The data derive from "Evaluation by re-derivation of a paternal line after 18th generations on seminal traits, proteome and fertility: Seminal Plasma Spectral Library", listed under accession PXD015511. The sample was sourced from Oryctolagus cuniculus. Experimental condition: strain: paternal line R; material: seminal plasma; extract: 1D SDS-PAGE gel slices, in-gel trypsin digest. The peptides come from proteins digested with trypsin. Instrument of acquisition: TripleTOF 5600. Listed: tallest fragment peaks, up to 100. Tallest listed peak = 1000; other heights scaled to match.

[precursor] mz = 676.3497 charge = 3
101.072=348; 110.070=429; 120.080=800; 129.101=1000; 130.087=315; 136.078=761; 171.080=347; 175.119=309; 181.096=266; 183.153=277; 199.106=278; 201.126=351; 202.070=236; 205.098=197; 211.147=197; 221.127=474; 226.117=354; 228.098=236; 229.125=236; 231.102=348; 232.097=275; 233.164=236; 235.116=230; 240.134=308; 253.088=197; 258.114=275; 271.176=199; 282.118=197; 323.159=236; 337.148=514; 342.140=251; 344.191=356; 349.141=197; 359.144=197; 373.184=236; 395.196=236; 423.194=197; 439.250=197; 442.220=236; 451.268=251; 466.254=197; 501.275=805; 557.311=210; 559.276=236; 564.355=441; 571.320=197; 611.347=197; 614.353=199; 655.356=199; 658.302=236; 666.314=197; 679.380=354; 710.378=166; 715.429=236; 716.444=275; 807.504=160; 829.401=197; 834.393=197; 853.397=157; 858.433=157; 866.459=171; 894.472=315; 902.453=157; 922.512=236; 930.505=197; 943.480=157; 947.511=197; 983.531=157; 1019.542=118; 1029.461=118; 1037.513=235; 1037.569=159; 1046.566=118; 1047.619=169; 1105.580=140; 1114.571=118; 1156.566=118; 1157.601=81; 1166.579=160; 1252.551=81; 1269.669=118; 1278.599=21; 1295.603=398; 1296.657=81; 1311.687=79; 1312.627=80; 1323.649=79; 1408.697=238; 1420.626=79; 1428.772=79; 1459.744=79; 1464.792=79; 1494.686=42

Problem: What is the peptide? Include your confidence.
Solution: EKLTFLEEDDKDLYLR (99%)

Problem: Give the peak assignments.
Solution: 120.08 imm. F, 136.08 imm. Y, 175.12 y1, 240.13 b2-18, 271.18 y2-17, 451.27 y3, 564.36 y4, 666.31 b11-17^2, 679.38 y5, 922.51 y7, 1037.51 y8, 1166.58 y9, 1278.60 y10-17, 1295.60 y10, 1408.70 y11

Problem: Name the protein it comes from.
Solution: Dipeptidyl peptidase 3 (DPP3, G1T090), residues 422 to 437.

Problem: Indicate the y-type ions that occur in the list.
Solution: y1, y3, y4, y5, y7, y8, y9, y10 and y11.

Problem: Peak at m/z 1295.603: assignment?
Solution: At m/z 1295.603 the ion is y10, which denotes the last 10 residues (EEDDKDLYLR), charge 1+.